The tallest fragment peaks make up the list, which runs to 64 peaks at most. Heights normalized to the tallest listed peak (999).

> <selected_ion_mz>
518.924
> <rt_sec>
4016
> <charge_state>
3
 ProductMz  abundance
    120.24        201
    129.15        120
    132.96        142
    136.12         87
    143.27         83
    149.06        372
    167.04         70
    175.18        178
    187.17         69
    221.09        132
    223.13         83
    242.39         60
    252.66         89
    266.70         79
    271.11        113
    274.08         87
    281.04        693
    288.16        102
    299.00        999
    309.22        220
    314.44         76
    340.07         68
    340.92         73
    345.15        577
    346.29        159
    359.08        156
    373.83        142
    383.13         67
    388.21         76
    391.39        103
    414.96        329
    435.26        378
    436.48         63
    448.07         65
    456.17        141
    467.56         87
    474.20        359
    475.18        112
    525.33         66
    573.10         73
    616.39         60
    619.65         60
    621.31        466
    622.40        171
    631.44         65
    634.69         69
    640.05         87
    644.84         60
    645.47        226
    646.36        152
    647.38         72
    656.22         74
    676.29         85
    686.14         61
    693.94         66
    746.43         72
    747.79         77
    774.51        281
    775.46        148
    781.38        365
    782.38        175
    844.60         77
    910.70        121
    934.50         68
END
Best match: MRFPLEC[Carbamidomethyl]FEAVR
Confidence: 0.99
Molecular formula: C69H107N19O18S2 | Calculated mass: 1553.7483 Da | Explained intensity: 44% | Backbone bonds with an ion: 10 of 11 | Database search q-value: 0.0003 | Neutral mass: 1553.750 Da
Peak annotations: 175.18 is y1; 274.08 is y2; 345.15 is y3; 474.20 is y4; 621.31 is y5; 781.38 is y6; 391.39 is y6 2+; 634.69 is y10 2+; 288.16 is b2; 435.26 is b3; 266.70 is b4 2+; 645.47 is b5; 774.51 is b6; 934.50 is b7; 467.56 is b7 2+; 271.11 is b2-NH3; 456.17 is y7 2+ or y4-H2O; 120.24 is Imm-F; 475.18 is y4 isotope; 622.40 is y5 isotope; 775.46 is b6 isotope; 782.38 is y6 isotope

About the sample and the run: The sample analysed here came from Methylorubrum extorquens PA1. Sample conditions: strain: PA1; material: bacterial cells. The sample was digested using trypsin. For these measurements the instrument was Orbitrap Fusion and fragmentation was done by HCD. MS2 resolution: low (0.5 m/z tolerance).